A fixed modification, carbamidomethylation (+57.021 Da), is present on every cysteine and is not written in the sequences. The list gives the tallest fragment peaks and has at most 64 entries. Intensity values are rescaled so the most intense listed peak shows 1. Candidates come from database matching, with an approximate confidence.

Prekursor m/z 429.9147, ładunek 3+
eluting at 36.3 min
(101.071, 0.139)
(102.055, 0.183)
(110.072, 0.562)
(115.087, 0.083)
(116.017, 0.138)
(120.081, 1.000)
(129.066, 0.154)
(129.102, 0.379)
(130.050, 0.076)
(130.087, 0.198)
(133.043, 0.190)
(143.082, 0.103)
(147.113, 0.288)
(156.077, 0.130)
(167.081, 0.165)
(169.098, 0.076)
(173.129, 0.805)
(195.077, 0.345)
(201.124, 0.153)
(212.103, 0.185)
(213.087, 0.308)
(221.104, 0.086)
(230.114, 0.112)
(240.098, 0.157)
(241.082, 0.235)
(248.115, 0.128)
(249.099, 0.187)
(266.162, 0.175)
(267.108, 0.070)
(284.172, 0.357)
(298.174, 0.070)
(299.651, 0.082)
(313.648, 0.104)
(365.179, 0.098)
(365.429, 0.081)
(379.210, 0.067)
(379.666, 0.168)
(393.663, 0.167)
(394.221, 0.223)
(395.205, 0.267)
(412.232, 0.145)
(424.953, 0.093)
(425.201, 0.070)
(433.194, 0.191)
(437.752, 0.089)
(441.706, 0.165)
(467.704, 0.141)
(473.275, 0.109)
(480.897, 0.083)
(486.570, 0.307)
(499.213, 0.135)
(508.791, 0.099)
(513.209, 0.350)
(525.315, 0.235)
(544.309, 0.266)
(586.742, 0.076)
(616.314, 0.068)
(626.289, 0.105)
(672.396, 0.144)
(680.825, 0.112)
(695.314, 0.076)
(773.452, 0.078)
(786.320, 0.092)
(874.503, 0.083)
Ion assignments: {"y(1)": 147.113, "y(7)": 773.452, "y(8)": 874.503, "y(8)²⁺": 437.752, "y(9)²⁺": 473.275, "y(10)²⁺": 508.791, "y(11)²⁺": 544.309, "b(2)": 201.124, "y(1)-H2O": 129.102, "y(1)-NH3": 130.087, "a(2)": 173.129, "Q immonium": 101.071, "E immonium": 102.055}
Proposed peptide: SLAAATGKQELAK [confident, 99%]
PTMs: none
Chemical formula: C55H98N16O19
Monoisotopic mass: 1286.7194 Da
Explained intensity: 24%
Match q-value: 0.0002
Protein's organism: Mus musculus
Order not shown by the fragments: S1-L2, G7-A12

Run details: Organism: Mus musculus. Sample details: genotype: wild type; health: healthy. Proteins were digested with trypsin. Mass spectrometer: Q Exactive HF-X. Fragmentation method: HCD.